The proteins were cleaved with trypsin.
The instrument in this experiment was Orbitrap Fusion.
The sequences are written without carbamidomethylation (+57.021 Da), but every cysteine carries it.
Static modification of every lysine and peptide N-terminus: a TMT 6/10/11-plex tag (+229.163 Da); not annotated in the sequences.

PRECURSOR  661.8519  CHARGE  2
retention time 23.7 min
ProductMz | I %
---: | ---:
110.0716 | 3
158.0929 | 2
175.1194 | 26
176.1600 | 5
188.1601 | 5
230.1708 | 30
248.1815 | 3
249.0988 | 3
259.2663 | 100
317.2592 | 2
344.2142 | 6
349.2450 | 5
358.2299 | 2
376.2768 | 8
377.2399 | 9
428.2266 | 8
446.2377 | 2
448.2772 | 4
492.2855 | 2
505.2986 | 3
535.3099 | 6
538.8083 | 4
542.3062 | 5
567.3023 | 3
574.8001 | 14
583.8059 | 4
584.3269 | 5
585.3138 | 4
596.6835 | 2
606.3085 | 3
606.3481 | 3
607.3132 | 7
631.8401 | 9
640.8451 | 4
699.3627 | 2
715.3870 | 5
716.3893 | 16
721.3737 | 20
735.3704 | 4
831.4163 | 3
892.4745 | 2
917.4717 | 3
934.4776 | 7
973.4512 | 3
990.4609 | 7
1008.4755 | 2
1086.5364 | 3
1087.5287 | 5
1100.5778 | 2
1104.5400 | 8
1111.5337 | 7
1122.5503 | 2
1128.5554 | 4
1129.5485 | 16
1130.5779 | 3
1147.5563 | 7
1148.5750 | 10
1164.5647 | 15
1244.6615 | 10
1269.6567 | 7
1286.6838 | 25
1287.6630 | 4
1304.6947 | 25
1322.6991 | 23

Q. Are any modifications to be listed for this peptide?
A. None.

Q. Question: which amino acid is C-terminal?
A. R, that is, arginine.

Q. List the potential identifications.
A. FASADGRVDR
How sure: 99%
Next best: none

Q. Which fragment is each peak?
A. intact tag (230.1708); y1+ (175.1194); parent+ (1322.6991); b5+ (721.3737); b9++ (574.8001); b1+ (377.2399); internal DGRV (428.2266); b3+ (535.3099); y5-H2O+ (584.3269); a1+ (349.2450); b2+ (448.2772); y5-NH3+ (585.3138); b4+ (606.3481); b9-H2O+ (1130.5779); b7-NH3+ (917.4717); y1-NH3+ (158.0929)

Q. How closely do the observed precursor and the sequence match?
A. Theoretical m/z 661.8544; mass error -3.7 ppm.

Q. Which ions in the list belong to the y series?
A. y1.

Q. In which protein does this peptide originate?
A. Large ribosomal subunit protein bL31 (rpmE, Q03223), residues 49 to 58.

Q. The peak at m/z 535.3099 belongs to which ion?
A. m/z 535.3099 is due to b3+, that is, the first 3 residues (FAS), charge 1+.